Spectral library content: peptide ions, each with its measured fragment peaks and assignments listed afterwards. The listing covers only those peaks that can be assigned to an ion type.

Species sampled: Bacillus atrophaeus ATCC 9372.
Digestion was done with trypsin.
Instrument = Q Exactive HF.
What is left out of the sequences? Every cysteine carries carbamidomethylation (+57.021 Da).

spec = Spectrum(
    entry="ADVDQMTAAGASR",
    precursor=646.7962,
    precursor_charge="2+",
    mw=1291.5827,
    peakList=[
    (187.070, 11, "b2"),
    (215.101, 13, "int DV"),
    (244.091, 13, "int DQ"),
    (262.152, 12, "y2"),
    (390.208, 26, "y4"),
    (461.242, 24, "y5"),
    (532.282, 44, "y6"),
    (616.296, 41, "y7-17"),
    (633.330, 100, "y7"),
    (764.373, 70, "y8"),
    (875.406, 11, "y9-17"),
    (892.424, 32, "y9"),
    (1007.453, 46, "y10")
]
)
Confidence: confident

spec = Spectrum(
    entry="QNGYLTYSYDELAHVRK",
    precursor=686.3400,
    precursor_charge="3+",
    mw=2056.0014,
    peakList=[
    (226.081, 73, "b2-17"),
    (303.213, 48, "y2"),
    (539.342, 88, "y4"),
    (609.320, 39, "y10^2"),
    (610.378, 94, "y5"),
    (680.326, 100, "parent-18^3"),
    (690.848, 82, "y11^2"),
    (723.454, 42, "y6"),
    (741.370, 93, "y12^2"),
    (852.500, 53, "y7"),
    (907.954, 45, "y15^2"),
    (947.444, 36, "b16-17^2"),
    (967.521, 72, "y8"),
    (1130.593, 64, "y9"),
    (1217.631, 75, "y10")
]
)
Confidence: confident

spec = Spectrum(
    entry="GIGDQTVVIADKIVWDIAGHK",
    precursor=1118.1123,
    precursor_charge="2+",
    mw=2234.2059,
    peakList=[
    (195.088, 10, "int GH"),
    (284.170, 17, "y2"),
    (341.191, 28, "y3"),
    (343.163, 12, "b4"),
    (412.228, 31, "y4"),
    (471.223, 8, "b5"),
    (525.318, 50, "y5"),
    (554.258, 16, "b6-18"),
    (572.268, 13, "b6"),
    (640.337, 29, "y6"),
    (643.342, 13, "a7"),
    (653.324, 34, "b7-18"),
    (654.317, 16, "b7-17"),
    (671.333, 23, "b7"),
    (752.395, 29, "b8-18"),
    (770.400, 25, "b8"),
    (826.420, 42, "y7"),
    (865.477, 13, "b9-18"),
    (883.008, 8, "y16^2"),
    (883.492, 26, "b9"),
    (925.487, 43, "y8"),
    (938.519, 11, "y17-17^2"),
    (947.035, 14, "y17^2"),
    (947.531, 21, "y17^2 M+1"),
    (954.520, 10, "b10"),
    (1033.047, 18, "y19^2"),
    (1038.577, 32, "y9"),
    (1045.064, 9, "b20^2"),
    (1069.564, 14, "b11"),
    (1109.107, 36, "parent-18^2"),
    (1166.672, 35, "y10"),
    (1281.700, 41, "y11"),
    (1310.733, 21, "b13"),
    (1334.728, 9, "y12-18"),
    (1352.729, 100, "y12"),
    (1409.795, 13, "b14"),
    (1447.803, 10, "y13-18"),
    (1465.814, 89, "y13"),
    (1547.872, 8, "y14-17"),
    (1564.881, 85, "y14"),
    (1663.955, 30, "y15"),
    (1710.903, 14, "b16"),
    (1764.997, 19, "y16"),
    (1895.032, 8, "b18")
]
)
Confidence: confident